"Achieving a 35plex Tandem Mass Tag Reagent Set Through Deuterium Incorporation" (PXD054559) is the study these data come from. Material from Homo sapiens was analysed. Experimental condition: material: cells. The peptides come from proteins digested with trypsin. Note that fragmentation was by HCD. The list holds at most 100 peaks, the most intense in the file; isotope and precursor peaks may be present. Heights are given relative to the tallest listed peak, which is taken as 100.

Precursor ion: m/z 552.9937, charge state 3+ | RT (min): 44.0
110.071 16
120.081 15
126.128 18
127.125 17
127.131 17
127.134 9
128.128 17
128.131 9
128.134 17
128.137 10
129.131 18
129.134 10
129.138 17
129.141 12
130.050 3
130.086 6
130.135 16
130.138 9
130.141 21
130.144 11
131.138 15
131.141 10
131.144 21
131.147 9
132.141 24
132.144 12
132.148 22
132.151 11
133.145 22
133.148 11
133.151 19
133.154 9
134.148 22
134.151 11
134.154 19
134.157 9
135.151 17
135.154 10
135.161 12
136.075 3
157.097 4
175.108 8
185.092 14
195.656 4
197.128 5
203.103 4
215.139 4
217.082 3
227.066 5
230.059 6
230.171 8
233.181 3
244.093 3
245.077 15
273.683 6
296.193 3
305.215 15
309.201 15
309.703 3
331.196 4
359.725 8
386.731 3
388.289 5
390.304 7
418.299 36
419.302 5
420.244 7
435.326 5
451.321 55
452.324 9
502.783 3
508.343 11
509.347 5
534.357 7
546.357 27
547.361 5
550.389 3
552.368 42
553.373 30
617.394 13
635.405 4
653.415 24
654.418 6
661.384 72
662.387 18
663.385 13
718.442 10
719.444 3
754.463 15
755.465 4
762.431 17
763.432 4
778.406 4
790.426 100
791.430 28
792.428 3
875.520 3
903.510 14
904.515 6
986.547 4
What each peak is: 451.321 is y1; 653.415 is y3; 754.463 is y4; 418.299 is b1; 546.357 is b2; 661.384 is b3; 790.426 is b4; 903.510 is b5; 534.357 is y2-H2O; 635.405 is y3-H2O; 986.547 is b6-H2O; 390.304 is a1; 762.431 is a4; 875.520 is a5; 175.108 is TT-CO internal; 185.092 is TT-H2O internal; 197.128 is LT-H2O internal; 203.103 is TT internal; 215.139 is LT internal; 217.082 is DE-CO internal; 227.066 is DE-H2O internal; 244.093 is QD internal; 245.077 is DE internal; 305.215 is cleaved tag; 126.128 is tag reporter; 127.125 is tag reporter; 127.131 is tag reporter; 127.134 is tag reporter; 128.128 is tag reporter; 128.131 is tag reporter; 128.134 is tag reporter; 128.137 is tag reporter; 129.131 is tag reporter; 129.134 is tag reporter; 129.138 is tag reporter; 129.141 is tag reporter; 130.135 is tag reporter; 130.138 is tag reporter; 130.141 is tag reporter; 130.144 is tag reporter; 131.138 is tag reporter; 131.141 is tag reporter; 131.144 is tag reporter; 131.147 is tag reporter; 132.141 is tag reporter; 132.144 is tag reporter; 132.148 is tag reporter; 132.151 is tag reporter; 133.145 is tag reporter; 133.148 is tag reporter; 133.151 is tag reporter; 133.154 is tag reporter; 134.148 is tag reporter; 134.151 is tag reporter; 134.154 is tag reporter; 134.157 is tag reporter; 135.151 is tag reporter; 135.154 is tag reporter; 135.161 is tag reporter; 419.302 is b1 13C; 452.324 is y1 13C; 547.361 is b2 13C; 654.418 is y3 13C; 662.387 is b3 13C; 663.385 is b3 13C2; 755.465 is y4 13C; 763.432 is a4 13C; 791.430 is b4 13C; 792.428 is b4 13C2; 904.515 is b5 13C
Top hit: [TMTpro]-LQDELTTTK[TMTpro]
How sure: firm, 99%
Next best: n/a
Elemental formula: C60[13C]14H127N13[15N]4O24; Calculated mass: 1655.9591 Da; Precursor error: +0.1 ppm; Backbone bonds with an ion: 7 of 8; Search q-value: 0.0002; Protein match: Protein phosphatase 1 regulatory subunit 21 (PPP1R21, Q6ZMI0); Residues: 727-735; Protein's organism: Homo sapiens; Observed mass: 1655.959 Da